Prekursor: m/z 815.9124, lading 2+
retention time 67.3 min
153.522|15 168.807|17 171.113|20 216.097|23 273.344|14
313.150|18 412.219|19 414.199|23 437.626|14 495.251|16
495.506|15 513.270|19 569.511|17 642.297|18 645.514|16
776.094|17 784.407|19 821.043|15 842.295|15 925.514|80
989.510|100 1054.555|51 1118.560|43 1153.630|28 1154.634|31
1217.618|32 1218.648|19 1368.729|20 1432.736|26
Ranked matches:
1. TPSQVEPLNTEIM(+15.99)R 90%
Molecular formula: C68H115N19O25S; Calculated mass: 1629.8032 Da; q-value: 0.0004; Observed mass: 1629.810 Da
Assignments: 171.113 [a2] | 313.150 [PSQ internal] | 412.219 [PSQV internal] | 414.199 [b4] | 495.251 [y8(2+)] | 513.270 [b5] | 642.297 [b6] | 925.514 [y8-64] | 989.510 [y8] | 1054.555 [y9-64] | 1118.560 [y9] | 1153.630 [y10-64] | 1154.634 [y10-64 M+1] | 1217.618 [y10] | 1432.736 [y12]

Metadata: The sample comes from Mus musculus. Protein cleavage by trypsin. Spectra were recorded on Orbitrap Exploris 480 using HCD fragmentation.